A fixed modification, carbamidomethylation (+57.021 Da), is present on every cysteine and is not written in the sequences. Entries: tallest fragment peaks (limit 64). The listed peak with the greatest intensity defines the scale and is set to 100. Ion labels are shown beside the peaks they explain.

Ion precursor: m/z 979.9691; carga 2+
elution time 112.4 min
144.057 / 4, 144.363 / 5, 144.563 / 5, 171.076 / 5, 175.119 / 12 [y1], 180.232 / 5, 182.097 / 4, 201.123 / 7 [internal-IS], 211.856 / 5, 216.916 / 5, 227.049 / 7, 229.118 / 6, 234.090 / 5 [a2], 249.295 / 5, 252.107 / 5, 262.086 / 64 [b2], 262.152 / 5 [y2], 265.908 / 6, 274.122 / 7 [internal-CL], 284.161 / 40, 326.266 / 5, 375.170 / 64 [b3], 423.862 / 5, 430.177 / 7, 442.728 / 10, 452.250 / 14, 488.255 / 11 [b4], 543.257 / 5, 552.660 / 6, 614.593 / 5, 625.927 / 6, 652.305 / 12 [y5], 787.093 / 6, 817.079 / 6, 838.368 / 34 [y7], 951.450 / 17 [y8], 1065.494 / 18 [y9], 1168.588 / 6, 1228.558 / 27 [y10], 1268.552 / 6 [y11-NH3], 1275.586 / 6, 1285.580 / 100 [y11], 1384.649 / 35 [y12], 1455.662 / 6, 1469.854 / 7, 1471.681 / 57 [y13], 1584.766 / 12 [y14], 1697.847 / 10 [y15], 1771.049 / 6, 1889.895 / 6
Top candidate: TCLISVGYNLGENEFSR
ID confidence: firm, 99%
Elemental formula: C84H131N23O29S | Monoisotopic mass: 1957.9204 Da | Mass error: +1.7 ppm | Measured neutral mass: 1957.924 Da | Residues whose order the peaks leave open: T1-C2, G11-E12, N13-F15

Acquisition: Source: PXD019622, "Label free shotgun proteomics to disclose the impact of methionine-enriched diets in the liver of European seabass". Species sampled: Dicentrarchus labrax. Experimental condition: material: liver; time: 85 days of feeding. Enzyme: trypsin. Tandem mass spectra were obtained on Q Exactive.